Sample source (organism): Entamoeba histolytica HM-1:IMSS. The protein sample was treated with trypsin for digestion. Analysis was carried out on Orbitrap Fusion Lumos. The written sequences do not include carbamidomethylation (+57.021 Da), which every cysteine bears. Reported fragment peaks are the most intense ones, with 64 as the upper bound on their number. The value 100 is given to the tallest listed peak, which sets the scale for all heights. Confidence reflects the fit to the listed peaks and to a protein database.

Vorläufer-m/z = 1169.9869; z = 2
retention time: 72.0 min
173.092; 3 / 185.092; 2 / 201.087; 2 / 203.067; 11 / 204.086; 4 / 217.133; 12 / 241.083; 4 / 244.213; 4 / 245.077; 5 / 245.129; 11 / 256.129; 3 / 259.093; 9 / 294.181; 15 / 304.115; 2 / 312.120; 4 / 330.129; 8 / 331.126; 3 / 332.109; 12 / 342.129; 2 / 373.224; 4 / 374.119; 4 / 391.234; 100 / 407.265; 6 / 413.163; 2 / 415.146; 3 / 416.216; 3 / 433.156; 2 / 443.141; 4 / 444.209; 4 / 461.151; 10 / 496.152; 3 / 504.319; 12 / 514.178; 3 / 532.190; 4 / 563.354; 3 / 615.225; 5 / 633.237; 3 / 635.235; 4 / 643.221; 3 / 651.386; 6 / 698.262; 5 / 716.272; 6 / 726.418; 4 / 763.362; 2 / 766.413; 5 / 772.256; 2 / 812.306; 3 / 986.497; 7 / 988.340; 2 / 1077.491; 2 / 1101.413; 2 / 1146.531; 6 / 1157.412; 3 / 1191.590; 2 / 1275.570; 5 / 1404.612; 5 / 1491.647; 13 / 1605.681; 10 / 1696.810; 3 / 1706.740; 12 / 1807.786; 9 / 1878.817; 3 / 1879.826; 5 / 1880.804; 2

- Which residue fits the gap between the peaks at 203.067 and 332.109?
  Observed 129.042, residue mass 129.043, matched to glutamate (E).

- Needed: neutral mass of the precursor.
  By the relation M = (m/z − 1.00728) × 2, M is 2337.959 Da.

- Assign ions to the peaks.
  173.092,int. AT
201.087,int. EA
203.067,b2
217.133,int. PF-CO
241.083,int. EE-H2O
245.077,int. DE
245.129,int. PF
259.093,int. EE
294.181,y2
304.115,a3
312.120,int. EEA-H2O
330.129,int. EEA
331.126,int. NSE
332.109,b3
373.224,y3-H2O
374.119,int. DEE
391.234,y3
433.156,a4
443.141,b4-H2O
461.151,b4
496.152,int. CGYD
504.319,y4
514.178,b5-H2O
532.190,b5
615.225,b6-H2O
633.237,b6
651.386,y5
716.272,b7-H2O
766.413,y6
986.497,y8
1146.531,y9
1275.570,y10
1404.612,y11
1491.647,y12
1605.681,y13
1706.740,y14
1807.786,y15
1878.817,y16
1879.826,y16 isotope

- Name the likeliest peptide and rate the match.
  SDEEATTNSEECGYDFIPFK (99%)

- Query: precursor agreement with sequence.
  Calculated m/z 1169.9864 implies an error of +0.4 ppm.

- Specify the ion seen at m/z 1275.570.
  That's y10 at m/z 1275.570, in other words the last 10 residues (ECGYDFIPFK), charge 1+.